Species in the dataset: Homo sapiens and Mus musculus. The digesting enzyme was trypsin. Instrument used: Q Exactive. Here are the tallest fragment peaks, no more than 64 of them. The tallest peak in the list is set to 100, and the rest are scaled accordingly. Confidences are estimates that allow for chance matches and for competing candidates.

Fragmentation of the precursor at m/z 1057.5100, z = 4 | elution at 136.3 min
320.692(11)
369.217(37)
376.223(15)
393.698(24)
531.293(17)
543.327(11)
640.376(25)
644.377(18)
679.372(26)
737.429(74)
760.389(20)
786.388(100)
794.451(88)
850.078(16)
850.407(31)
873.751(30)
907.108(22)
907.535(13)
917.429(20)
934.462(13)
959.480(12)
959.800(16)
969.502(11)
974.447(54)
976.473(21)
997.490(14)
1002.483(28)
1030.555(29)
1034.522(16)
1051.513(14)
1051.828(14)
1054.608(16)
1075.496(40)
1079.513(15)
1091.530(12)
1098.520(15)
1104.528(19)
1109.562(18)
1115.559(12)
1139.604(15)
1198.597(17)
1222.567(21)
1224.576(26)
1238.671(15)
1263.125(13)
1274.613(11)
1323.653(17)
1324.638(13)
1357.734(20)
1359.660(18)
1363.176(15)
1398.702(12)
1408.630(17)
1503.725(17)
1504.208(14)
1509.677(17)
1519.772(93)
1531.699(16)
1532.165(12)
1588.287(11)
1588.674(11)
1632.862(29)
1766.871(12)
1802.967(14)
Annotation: {"y6+": 786.388, "y6++": 393.698, "y7+ +M": 917.429, "y8+ +G": 974.447, "y9+ +T": 1075.496, "y10+ +F": 1222.567, "y12+ +GE": 1408.630, "y13+ +T": 1509.677, "b8+": 969.502, "b22++": 1274.613, "b22+++": 850.078, "b23+++ +A": 873.751, "b24++ +V": 1359.660, "b27+++ +TGE": 1002.483, "b28+++ +F": 1051.513, "b22+++ 13C": 850.407}
Peptide call: EKERPEISPPSDFEHTIHVGFDAVTGEFTGMPEQWAR (confidence 90%)
PTMs: none | Formula: C188H276N50O60S | Calculated mass: 4225.9804 Da | Precursor error: +7.2 ppm | Explained intensity: 31% | Cleavages seen: 10 of 36 | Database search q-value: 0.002 | Measured neutral mass: 4226.011 Da | Order not fixed by the main ion series: E1-S8, P9-D22, G26-E27, P32-R37